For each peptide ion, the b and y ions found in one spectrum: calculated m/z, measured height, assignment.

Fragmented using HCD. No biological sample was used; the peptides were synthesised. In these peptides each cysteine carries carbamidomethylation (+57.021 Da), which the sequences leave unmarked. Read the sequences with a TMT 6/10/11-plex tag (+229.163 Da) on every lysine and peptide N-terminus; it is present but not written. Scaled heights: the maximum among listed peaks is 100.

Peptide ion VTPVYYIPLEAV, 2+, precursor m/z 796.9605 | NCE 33
118.086	8	y1
189.123	5	y2
318.166	7	y3
329.239	7	b1
430.286	23	b2
528.303	51	y5
626.407	22	b4
641.387	3	y6
789.471	65	b5
952.534	100	b6
1065.618	94	b7
1275.755	3	b9

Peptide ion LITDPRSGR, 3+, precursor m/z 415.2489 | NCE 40
175.119	9	y1
232.140	3	y2
238.140	7	y4(2+)
286.667	100	y5(2+)
319.172	23	y3
343.254	23	b1
456.338	9	b2
557.386	4	b3
672.413	16	b4

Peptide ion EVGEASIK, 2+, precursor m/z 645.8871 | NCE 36
359.213	100	b1
376.276	74	y1
458.281	45	b2
489.360	19	y2
515.303	12	b3
576.392	29	y3
644.345	47	b4
647.429	43	y4
715.382	28	b5
802.414	40	b6
833.493	69	y6
915.498	12	b7
932.561	54	y7

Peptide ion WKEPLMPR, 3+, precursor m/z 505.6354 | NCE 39
175.119	32	y1
272.172	24	y2
387.257	20	b2(2+)
403.212	9	y3
416.250	12	b1
451.779	90	b3(2+)
500.305	39	b4(2+)
516.296	5	y4
550.328	28	y7(2+)
556.847	100	b5(2+)
613.349	73	y5
622.367	42	b6(2+)
742.392	11	y6
773.507	2	b2
902.550	3	b3

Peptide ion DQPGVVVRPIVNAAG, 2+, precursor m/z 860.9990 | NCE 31
147.076	1	y2
218.114	2	y3
332.156	3	y4
345.197	100	b1
431.225	1	y5
473.256	94	b2
540.822	19	b8(2+)
570.308	4	b3
576.348	2	y12(2+)
589.348	2	b9(2+)
627.330	6	b4
641.362	8	y7
645.890	6	b10(2+)
695.424	9	b11(2+)
726.398	21	b5
752.446	25	b12(2+)
787.964	31	b13(2+)
797.463	9	y8
823.483	40	b14(2+)
825.467	15	b6
896.531	8	y9
924.535	11	b7
995.600	12	y10
1080.636	4	b8
1094.668	3	y11
1151.690	7	y12
1248.742	56	y13
1376.801	27	y14
1389.842	2	b11

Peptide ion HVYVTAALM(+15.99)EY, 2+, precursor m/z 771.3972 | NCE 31
182.081	8	y1
367.229	17	b1
415.242	18	b5(2+)
450.761	32	b6(2+)
458.159	18	y3
466.298	20	b2
486.279	64	b7(2+)
542.821	4	b8(2+)
629.361	28	b3
728.429	32	b4
829.477	23	b5
900.514	42	b6
971.551	100	b7
1084.635	34	b8
1231.671	6	b9

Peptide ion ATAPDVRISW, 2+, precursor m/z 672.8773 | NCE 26
470.774	5	b7(2+)
473.292	5	b3
660.383	100	y5
685.372	95	b5
1044.547	5	y9

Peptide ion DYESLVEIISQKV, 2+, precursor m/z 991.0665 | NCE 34
345.197	100	b1
475.344	56	y2
508.260	32	b2
603.403	26	y3
637.303	57	b3
690.435	75	y4
724.335	46	b4
803.519	42	y5
837.419	51	b5
916.603	24	y6
932.527	39	b12(2+)
936.488	42	b6
1045.646	32	y7
1065.530	59	b7
1144.714	22	y8
1178.614	33	b8
1257.798	8	y9
1291.698	18	b9
1344.830	13	y10
1378.730	4	b10
1473.873	4	y11
1506.789	2	b11
1636.936	2	y12

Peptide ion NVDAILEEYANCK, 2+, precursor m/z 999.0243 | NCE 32
344.213	37	b1
376.276	25	y1
443.282	26	b2
536.306	22	y2
558.308	100	b3
629.346	51	b4
650.349	28	y3
721.386	27	y4
742.430	57	b5
855.514	28	b6
884.450	33	y5
984.556	26	b7
1013.492	27	y6
1113.599	27	b8
1142.535	27	y7
1255.619	45	y8
1276.662	13	b9
1347.699	9	b10
1368.703	13	y9
1439.740	34	y10
1461.742	5	b11
1554.767	15	y11
1621.773	2	b12
1653.836	6	y12